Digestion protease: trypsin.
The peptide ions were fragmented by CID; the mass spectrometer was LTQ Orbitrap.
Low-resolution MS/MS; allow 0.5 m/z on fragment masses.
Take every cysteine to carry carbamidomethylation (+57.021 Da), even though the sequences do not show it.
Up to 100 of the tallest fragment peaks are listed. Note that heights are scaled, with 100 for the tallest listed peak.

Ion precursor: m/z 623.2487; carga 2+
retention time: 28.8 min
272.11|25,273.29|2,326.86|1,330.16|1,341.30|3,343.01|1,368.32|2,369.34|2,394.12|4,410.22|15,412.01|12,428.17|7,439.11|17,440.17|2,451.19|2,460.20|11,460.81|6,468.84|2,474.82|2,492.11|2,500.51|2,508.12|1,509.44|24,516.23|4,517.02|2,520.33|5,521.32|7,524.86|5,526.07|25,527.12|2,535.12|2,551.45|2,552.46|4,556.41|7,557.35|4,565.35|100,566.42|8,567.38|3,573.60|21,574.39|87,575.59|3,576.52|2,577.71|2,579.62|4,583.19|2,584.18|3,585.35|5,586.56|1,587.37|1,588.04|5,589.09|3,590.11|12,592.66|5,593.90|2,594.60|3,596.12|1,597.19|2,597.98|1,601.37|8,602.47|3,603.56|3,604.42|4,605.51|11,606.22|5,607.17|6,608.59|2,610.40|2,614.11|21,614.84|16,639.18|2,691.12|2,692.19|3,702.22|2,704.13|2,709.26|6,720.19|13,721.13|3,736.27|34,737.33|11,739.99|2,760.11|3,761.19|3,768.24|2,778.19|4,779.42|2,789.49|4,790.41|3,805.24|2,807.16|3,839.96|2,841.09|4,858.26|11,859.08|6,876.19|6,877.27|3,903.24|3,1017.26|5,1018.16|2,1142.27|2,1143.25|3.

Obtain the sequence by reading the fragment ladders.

Neutral precursor mass: 1244.483 Da, from m/z 623.2487 at charge 2+.

In the y series, reading runs from the C-terminus and begins at water plus a proton (19.018):
y2 272.11: +253.09 = a gap that may be P + R (this step gives no order)
y ion 439.11: +167.00 = a stretch that the mass alone does not identify
y ion 526.07: +86.96 = S
y ion 736.27: +210.20 = a gap that may be L/I + P (this step gives no order)
y ion 903.24: +166.97 = a stretch that the mass alone does not identify
y ion 1017.26: +114.02 = N
Last y ion to MH+: 228.23 = a gap that may be D + L/I, or E + V, or M + P, or N + N (this step gives no order)

Take a proton (1.007) as the start and read the b series from the N-terminus:
b ion 607.17: +606.16 = a stretch that the mass alone does not identify
b ion 720.19: +113.02 = L/I

Between the cleavages of b 607.17 and y 736.27, by the precursor mass: 96.94 = P

What the steps support is {228.23}N{166.97}PLS{167.00}{253.09}; they leave the rest open. Each L may be isoleucine.

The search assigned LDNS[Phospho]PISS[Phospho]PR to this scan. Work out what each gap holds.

LD weighs 228.111, for the gap of 228.23.
S[Phospho] weighs 166.998, for the gap of 166.97.
S[Phospho] weighs 166.998, for the gap of 167.00.
PR weighs 253.154, for the gap of 253.09.
Whole peptide: calculated 1244.484 Da, measured 1244.483.

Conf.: 0.99
Fragment assignments: y2 272.11 | b4-H3PO4 412.01 | y4-H3PO4 428.17 | y3 439.11 | y3 M+1 440.17 | y8-H3PO4²⁺ 460.20 | y8²⁺ 509.44 | y4 526.07 | y4 M+1 527.12 | parent-H3PO4²⁺ 574.39 | b5-NH3 590.11 | b5 607.17 | parent-H2O²⁺ 614.11 | b6-H2O 702.22 | b7-H3PO4 709.26 | b6 720.19 | b6 M+1 721.13 | y6 736.27 | y6 M+1 737.33 | y7-H3PO4 805.24 | y7 903.24 | y8 1017.26 | y8 M+1 1018.16